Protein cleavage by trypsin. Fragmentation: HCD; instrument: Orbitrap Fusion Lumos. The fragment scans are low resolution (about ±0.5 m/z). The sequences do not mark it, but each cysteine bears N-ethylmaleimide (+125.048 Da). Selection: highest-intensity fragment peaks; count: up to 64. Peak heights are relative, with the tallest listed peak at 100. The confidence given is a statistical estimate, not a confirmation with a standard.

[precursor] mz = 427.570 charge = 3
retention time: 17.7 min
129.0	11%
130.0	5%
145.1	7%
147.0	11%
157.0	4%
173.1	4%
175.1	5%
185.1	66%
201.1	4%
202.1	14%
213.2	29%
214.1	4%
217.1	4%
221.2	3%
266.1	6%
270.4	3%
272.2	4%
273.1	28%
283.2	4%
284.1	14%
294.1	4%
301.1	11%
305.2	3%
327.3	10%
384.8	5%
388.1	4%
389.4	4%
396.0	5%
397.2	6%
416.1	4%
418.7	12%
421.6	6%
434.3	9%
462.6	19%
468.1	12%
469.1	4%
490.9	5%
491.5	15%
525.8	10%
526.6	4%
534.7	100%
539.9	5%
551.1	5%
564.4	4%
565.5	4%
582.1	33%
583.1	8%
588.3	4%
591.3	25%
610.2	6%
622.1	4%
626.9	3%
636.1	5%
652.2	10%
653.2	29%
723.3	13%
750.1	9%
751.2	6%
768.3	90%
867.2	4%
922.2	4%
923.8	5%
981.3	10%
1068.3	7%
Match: VLSGGVDANALHK (firm, 99%)
Molecular formula: C55H93N17O18
Intensity explained: 69%
Bond coverage: 12 of 12
Neutral mass: 1279.688 Da
Order taken from the database: none
Assignments: 129.0 y1-H2O | 147.0 y1 | 185.1 a2 | 213.2 b2 | 266.1 y2-H2O | 272.2 a3 | 284.1 y2 | 327.3 y6^2 | 384.8 y7^2 | 397.2 y3 | 434.3 y8^2 | 462.6 y9^2 | 468.1 y4 | 469.1 y4 13C | 491.5 y10^2 | 525.8 y11-H2O^2 | 534.7 y11^2 | 582.1 y5 | 583.1 y5 13C | 591.3 y12^2 | 610.2 b7-H2O | 653.2 y6 | 768.3 y7 | 981.3 y10 | 1068.3 y11